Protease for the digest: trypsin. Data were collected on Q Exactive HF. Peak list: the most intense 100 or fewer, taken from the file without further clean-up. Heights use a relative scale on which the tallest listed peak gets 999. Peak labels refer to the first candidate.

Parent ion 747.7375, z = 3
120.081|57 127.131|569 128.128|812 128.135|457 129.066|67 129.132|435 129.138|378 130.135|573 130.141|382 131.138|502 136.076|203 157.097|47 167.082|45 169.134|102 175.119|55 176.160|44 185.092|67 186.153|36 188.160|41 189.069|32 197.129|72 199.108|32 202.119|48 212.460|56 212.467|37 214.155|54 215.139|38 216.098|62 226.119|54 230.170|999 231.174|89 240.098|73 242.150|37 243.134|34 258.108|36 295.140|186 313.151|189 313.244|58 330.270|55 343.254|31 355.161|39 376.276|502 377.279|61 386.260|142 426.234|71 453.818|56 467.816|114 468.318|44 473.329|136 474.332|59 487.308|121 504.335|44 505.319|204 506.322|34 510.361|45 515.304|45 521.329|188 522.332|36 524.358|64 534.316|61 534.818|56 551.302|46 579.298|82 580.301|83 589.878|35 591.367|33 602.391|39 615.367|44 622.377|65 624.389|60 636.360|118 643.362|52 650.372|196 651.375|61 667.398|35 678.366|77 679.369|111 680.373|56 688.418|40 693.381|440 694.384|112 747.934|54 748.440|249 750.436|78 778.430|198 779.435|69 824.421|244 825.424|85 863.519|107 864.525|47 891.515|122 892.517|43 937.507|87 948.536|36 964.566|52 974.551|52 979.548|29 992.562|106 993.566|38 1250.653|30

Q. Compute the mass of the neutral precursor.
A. The calculation (m/z − 1.00728) × 3 returns 2240.191 Da.

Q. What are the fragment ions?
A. 376.276 y1, 505.319 y2, 636.360 y3, 693.381 y4, 824.421 y5, 937.507 y6, 521.329 b2, 650.372 b3, 778.430 b4, 891.515 b5, 992.562 b6, 487.308 y2-H2O, 974.551 b6-H2O, 622.377 a3, 750.436 a4, 863.519 a5, 964.566 a6, 295.140 int. PSQ-H2O, 313.151 int. PSQ, 426.234 int. PSQL, 615.367 int. K(+229.16)EQ, 136.076 immonium Y, 230.170 tag ion, 127.131 reporter ion, 128.128 reporter ion, 128.135 reporter ion, 129.132 reporter ion, 129.138 reporter ion, 130.135 reporter ion, 130.141 reporter ion, 131.138 reporter ion, 231.174 tag ion M+1, 377.279 y1 M+1, 506.322 y2 M+1, 522.332 b2 M+1, 651.375 b3 M+1, 694.384 y4 M+1, 779.435 b4 M+1, 825.424 y5 M+1, 864.525 a5 M+1, 892.517 b5 M+1, 993.566 b6 M+1

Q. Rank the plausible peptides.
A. {"YK(+229.16)EQLTPSQLMGMEK(+229.16)": "almost certain"}

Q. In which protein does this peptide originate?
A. Transcription factor A, mitochondrial (Tfam, P40630), residues 116 to 130.

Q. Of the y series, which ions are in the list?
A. y1, y2, y3, y4, y5 and y6.